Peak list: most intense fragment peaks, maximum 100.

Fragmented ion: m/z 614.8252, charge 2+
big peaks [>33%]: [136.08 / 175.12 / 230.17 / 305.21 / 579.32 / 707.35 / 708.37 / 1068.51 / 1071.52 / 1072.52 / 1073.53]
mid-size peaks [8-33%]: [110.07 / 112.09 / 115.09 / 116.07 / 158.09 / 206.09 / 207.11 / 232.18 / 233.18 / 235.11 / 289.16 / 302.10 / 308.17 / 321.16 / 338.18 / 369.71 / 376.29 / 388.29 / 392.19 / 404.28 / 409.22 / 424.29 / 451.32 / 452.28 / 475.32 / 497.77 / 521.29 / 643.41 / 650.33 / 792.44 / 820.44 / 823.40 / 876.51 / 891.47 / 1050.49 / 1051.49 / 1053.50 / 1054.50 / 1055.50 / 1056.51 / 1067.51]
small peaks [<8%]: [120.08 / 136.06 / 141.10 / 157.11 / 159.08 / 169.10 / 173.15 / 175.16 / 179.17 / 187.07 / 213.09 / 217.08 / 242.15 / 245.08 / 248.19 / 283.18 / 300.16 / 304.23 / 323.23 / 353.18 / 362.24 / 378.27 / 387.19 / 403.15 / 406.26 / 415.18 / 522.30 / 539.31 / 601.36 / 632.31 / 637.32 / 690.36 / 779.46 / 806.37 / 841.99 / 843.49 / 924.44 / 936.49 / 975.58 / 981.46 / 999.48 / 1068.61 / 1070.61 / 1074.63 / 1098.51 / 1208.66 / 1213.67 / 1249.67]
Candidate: [TMTpro]-TDEGIAYR
Est. probability: 0.99
Also possible: nothing close
PTMs: a TMTpro tag on the N-terminus | Molecular formula: C47[13C]7H86N12[15N]2O18 | Theoretical neutral mass: 1227.6420 Da | Precursor error: -5.0 ppm | Bond coverage: 7 of 7 | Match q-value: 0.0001 | Organism: Homo sapiens | Precursor neutral mass: 1227.636 Da
Interpreted peaks:
| m/z | ion |
|---|---|
| 112.09 | immonium R-NH3 |
| 136.08 | immonium Y |
| 157.11 | y1-H2O |
| 158.09 | y1-NH3 |
| 175.12 | y1 |
| 242.15 | int GIA |
| 300.16 | int EGI |
| 302.10 | int DEG |
| 305.21 | whole tag |
| 321.16 | y2-NH3 |
| 338.18 | y2 |
| 378.27 | a1 |
| 392.19 | y3-NH3 |
| 406.26 | b1 |
| 409.22 | y3 |
| 415.18 | int DEGI |
| 521.29 | b2 |
| 522.30 | y4 |
| 579.32 | y5 |
| 650.33 | b3 |
| 690.36 | y6-H2O |
| 707.35 | b4 |
| 708.37 | y6 |
| 792.44 | a5 |
| 806.37 | y7-NH3 |
| 820.44 | b5 |
| 823.40 | y7 |
| 891.47 | b6 |

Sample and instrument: Species: Homo sapiens. Experimental condition: strain: LNCaP; material: nuclear lysate. Proteins were subjected to digestion with trypsin. Spectra were acquired by HCD fragmentation; the instrument was Orbitrap Exploris 480.